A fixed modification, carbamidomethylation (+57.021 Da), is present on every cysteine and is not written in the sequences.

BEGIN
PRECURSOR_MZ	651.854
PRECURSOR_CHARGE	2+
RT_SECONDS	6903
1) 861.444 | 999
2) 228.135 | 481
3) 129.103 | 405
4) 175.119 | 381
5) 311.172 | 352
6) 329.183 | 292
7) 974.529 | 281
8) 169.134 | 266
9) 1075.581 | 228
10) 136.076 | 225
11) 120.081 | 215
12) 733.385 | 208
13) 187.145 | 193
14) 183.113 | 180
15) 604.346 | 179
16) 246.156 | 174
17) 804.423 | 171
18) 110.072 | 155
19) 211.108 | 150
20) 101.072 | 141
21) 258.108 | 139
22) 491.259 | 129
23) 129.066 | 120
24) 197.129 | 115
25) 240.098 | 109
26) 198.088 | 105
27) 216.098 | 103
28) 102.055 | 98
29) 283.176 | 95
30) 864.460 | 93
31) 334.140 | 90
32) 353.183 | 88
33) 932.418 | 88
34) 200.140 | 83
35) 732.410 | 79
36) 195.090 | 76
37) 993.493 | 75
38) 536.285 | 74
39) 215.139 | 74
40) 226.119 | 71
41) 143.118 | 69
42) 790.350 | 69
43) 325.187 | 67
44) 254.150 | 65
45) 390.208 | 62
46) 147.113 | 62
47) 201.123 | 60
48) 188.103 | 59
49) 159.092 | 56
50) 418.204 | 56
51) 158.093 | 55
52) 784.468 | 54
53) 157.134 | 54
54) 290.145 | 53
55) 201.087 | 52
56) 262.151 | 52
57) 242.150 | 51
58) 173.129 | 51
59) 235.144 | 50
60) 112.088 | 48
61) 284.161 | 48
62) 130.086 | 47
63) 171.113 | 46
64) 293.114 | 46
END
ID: LNTLGAELTQSR (99%)
Modified residues: none; Calculated mass: 1301.6939 Da; Bonds covered: 10 of 11; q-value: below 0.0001; Organism: Bordetella bronchiseptica; Neutral mass: 1301.693 Da
Peak assignments:
* 101.07 = Q immonium
* 102.06 = E immonium
* 112.09 = R-17 immonium
* 129.07 = int(GA)
* 143.12 = int(LG-28)
* 158.09 = y1-17
* 171.11 = int(LG)
* 175.12 = y1
* 187.15 = int(TL-28)
* 188.10 = int(NT-28)
* 197.13 = int(TL-18)
* 198.09 = int(NT-18)
* 200.14 = a2
* 201.09 = int(AE)
* 211.11 = b2-17
* 215.14 = int(TL)
* 216.10 = int(NT)
* 228.14 = b2
* 240.10 = int(GAE-18)
* 242.15 = int(LGA)
* 258.11 = int(GAE)
* 262.15 = y2
* 311.17 = b3-18
* 329.18 = b3
* 390.21 = y3
* 491.26 = y4
* 604.35 = y5
* 733.39 = y6
* 804.42 = y7
* 861.44 = y8
* 974.53 = y9
* 1075.58 = y10

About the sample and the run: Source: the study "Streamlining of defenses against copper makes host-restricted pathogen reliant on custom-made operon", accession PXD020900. The sample was sourced from Bordetella bronchiseptica. The sample: material: cells; medium: Stainer-Scholte medium. The enzyme used for digestion was trypsin. The mass spectrometer was Q Exactive.